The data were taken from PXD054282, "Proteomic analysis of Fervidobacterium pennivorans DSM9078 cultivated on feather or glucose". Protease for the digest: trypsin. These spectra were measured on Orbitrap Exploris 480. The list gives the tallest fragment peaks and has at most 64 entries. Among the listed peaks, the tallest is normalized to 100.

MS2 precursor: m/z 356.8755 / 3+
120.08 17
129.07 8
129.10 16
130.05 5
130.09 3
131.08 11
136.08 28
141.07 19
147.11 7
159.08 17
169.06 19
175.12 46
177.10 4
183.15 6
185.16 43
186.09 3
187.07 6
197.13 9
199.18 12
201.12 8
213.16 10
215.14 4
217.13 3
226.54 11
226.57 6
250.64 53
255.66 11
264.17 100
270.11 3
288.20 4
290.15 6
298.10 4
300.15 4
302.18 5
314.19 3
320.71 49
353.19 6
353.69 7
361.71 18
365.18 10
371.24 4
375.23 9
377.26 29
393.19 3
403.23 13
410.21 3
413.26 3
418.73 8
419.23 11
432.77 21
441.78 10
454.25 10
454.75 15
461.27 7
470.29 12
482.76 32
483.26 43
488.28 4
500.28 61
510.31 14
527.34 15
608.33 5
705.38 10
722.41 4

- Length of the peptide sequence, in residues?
  A total of 9 residues.

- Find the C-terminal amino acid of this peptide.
  Arginine [R].

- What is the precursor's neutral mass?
  Applying (m/z − 1.00728) × 3 yields 1067.605 Da.

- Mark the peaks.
  159.08 a2
169.06 b2-H2O
175.12 y1
187.07 b2
255.66 y4-NH3++
264.17 y4++
298.10 b3-H2O
300.15 internal-GEL
314.19 y2-NH3
320.71 y5++
377.26 y6++
413.26 y3-NH3
432.77 y7-H2O++
441.78 y7++
470.29 y8++
510.31 y4-NH3
527.34 y4

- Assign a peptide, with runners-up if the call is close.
  1) EGELLPVRR (99%)

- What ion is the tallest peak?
  m/z 264.17 is assigned as y4++, that is, the last 4 residues (PVRR), charge 2+.

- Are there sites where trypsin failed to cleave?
  1 (after R8).

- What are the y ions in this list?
  y1, y4, y5, y6, y7 and y8.

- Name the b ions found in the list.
  b2.